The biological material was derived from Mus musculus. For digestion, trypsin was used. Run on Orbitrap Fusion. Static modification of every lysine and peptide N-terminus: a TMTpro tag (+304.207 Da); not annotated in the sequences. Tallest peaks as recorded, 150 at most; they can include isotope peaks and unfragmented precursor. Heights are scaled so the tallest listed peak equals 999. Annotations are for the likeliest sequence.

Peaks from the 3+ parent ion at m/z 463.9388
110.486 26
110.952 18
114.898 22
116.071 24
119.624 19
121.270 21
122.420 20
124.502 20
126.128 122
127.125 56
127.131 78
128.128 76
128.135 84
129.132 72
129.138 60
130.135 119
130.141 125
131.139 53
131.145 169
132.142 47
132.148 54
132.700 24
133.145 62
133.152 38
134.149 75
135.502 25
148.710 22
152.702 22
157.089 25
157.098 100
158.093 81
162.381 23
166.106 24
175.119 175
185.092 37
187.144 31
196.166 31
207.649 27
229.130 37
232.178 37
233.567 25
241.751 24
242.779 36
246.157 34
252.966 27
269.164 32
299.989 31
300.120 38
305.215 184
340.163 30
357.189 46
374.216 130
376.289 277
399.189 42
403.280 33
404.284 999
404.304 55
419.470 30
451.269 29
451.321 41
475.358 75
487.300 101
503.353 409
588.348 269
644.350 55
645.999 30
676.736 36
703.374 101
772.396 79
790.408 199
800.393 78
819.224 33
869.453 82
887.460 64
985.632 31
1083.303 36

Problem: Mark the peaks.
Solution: reporter 126.128, reporter 127.125, reporter 127.131, reporter 128.128, reporter 128.135, reporter 129.132, reporter 129.138, reporter 130.135, reporter 130.141, reporter 131.139, reporter 131.145, reporter 132.142, reporter 132.148, reporter 133.145, reporter 133.152, reporter 134.149, int(PS-CO) 157.098, y1-NH3 158.093, y1 175.119, int(PS) 185.092, y2-NH3 229.130, y2 246.157, int(PSD) 300.120, intact tag 305.215, y3-NH3 357.189, y3 374.216, a1 376.289, int(VPSD) 399.189, b1 404.284, a2 475.358, y4 487.300, b2 503.353, y5 588.348, y6 703.374, y7-H2O 772.396, y7 790.408, y8-H2O 869.453, y8 887.460

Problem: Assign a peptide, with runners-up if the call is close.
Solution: VVPSDTLQAR [0.99]

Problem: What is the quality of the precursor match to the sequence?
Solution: Computed m/z 463.9389, giving -0.2 ppm error.

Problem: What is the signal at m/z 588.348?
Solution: Peak m/z 588.348 -> y5: the last 5 residues (TLQAR), charge 1+.

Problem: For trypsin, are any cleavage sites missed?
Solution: No, none.

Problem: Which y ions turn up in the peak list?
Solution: y1, y2, y3, y4, y5, y6, y7 and y8.